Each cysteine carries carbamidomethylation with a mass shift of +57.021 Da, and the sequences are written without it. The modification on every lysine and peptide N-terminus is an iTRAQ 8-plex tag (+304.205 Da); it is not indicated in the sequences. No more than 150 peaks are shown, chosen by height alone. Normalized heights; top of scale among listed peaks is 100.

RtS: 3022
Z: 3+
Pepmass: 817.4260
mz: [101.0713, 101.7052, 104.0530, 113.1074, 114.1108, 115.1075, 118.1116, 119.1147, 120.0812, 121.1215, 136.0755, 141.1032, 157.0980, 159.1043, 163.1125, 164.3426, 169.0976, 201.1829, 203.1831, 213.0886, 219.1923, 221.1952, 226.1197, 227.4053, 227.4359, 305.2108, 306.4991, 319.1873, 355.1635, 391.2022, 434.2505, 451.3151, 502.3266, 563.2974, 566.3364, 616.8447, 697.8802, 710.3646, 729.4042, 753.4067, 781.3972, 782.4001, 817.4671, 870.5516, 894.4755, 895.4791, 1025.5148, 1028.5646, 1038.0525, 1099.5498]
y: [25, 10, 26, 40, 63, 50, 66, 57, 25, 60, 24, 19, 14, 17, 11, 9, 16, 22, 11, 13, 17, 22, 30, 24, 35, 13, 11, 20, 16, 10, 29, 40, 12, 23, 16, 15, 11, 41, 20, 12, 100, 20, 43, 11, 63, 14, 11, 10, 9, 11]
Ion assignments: 781.3972 [b4]; 118.1116 [tag reporter]; 894.4755 [b5]; 114.1108 [tag reporter]; 121.1215 [tag reporter]; 119.1147 [tag reporter]; 115.1075 [tag reporter]; 710.3646 [b3]; 451.3151 [y1]; 113.1074 [tag reporter]; 434.2505 [b1]; 104.0530 [imm. M]; 101.0713 [imm. Q]; 136.0755 [imm. Y]; 563.2974 [b2]; 729.4042 [y3]; 782.4001 [b4 isotope]; 169.0976 [int(PA)]; 566.3364 [y2]; 895.4791 [b5 isotope]; 305.2108 [tag ion]; 753.4067 [a4]; 1025.5148 [b6]; 1028.5646 [y6]
Sequence: EEFAIMQTPAGELYDK
Confidence: 99%
Could also be: nothing close
Mods: only the fixed ones
Formula: C96[13C]14H172N24[15N]2O34S
Monoisotopic mass: 2449.2660 Da
Precursor error: -4.0 ppm
Share of listed intensity explained: 65%
Bond coverage: 10 of 15
Neutral mass: 2449.256 Da
Order not fixed by the main ion series: Q7-A10, G11-L13

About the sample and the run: Organism(s): Capra hircus. Conditions of this sample: strain: Anhui white goat; material: ovary; itraq mix: prepubertal and pubertal ovaries. Protein cleavage by trypsin. These spectra were measured on Q Exactive HF.